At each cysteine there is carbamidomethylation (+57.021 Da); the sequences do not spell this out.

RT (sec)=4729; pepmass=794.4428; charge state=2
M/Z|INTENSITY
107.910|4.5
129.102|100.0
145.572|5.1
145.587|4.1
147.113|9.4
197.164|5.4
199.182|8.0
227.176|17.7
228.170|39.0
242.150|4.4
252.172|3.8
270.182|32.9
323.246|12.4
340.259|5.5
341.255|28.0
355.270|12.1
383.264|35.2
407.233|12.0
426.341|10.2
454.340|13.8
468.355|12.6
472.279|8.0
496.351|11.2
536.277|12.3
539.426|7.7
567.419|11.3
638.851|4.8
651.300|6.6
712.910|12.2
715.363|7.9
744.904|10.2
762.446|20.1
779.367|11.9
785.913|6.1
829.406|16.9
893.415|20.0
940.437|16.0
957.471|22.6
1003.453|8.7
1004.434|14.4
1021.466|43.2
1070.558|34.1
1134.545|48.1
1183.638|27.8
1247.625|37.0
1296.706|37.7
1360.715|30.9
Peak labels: y1 (147.113), y3 (407.233), y4 (536.277), y5 (651.300), y6 (779.367), y7 (893.415), y8 (1021.466), y9 (1134.545), y10 (1247.625), y11 (1360.715), y12(2+) (744.904), b2 (228.170), b3 (341.255), b4 (454.340), b5 (567.419), y1-18 (129.102), y4-64 (472.279), y6-64 (715.363), y7-64 (829.406), y8-64 (957.471), y8-18 (1003.453), y8-17 (1004.434), y10-64 (1183.638), y12-64(2+) (712.910), b3-18 (323.246), a4 (426.341), a5 (539.426), precursor-64(2+) (762.446), internal LL-28 (199.182), internal LL (227.176), internal IQ (242.150), internal LLI (340.259), internal KLL (355.270), internal KLLI (468.355)
Peptide matches:
1. VKLLIQNQDEM(+15.99)LK	50%
2. VKILIQNQDEM(+15.99)IK	50%

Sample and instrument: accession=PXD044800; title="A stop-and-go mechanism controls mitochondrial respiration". Organism of origin: Saccharomyces cerevisiae. Recorded for this sample: material: mitochondria. Digestion: trypsin. Measurements were performed with Orbitrap Exploris 480 as the instrument.